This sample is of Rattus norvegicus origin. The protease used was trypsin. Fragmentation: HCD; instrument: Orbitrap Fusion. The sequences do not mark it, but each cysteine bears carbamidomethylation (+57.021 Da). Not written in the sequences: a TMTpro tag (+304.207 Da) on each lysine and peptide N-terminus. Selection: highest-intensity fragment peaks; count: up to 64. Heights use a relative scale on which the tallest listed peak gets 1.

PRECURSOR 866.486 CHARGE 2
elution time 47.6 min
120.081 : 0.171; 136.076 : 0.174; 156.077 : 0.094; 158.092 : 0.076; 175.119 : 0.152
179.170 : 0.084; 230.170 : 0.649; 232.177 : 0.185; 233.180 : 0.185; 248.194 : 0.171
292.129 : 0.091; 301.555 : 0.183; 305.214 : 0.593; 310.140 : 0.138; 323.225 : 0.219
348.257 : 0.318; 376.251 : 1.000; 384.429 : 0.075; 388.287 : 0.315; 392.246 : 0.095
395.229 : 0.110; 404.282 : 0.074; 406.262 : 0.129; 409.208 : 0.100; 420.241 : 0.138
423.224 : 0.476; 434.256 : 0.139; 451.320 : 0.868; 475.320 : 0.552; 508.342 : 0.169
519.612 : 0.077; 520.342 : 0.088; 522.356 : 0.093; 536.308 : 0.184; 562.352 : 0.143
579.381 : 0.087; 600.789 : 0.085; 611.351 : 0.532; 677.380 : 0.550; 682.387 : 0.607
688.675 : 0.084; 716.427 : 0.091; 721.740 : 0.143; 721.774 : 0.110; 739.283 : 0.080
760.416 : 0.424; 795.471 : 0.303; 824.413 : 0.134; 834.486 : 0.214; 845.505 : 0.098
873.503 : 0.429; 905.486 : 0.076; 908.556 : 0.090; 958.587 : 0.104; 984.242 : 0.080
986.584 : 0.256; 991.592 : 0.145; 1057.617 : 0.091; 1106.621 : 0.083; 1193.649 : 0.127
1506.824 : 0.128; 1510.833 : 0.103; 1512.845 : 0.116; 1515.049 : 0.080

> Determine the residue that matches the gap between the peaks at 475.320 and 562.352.
The gap amounts to 87.032; the matching residue is serine (S) at residue mass 87.032.

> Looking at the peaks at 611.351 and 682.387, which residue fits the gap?
The observed gap, 71.036, agrees with the residue mass of alanine (A), 71.037.

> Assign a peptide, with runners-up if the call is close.
AVSDM[Oxidation]LIACK (99%)

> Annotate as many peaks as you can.
451.32 y1 | 611.35 y2 | 682.39 y3 | 795.47 y4 | 908.56 y5 | 376.25 b1 | 475.32 b2 | 562.35 b3 | 677.38 b4 | 824.41 b5 | 991.59 y6-64 | 1106.62 y7-64 | 1193.65 y8-64 | 760.42 b5-64 | 873.50 b6-64 | 986.58 b7-64 | 1057.62 b8-64 | 348.26 a1 | 834.49 precursor-64^2 | 305.21 intact tag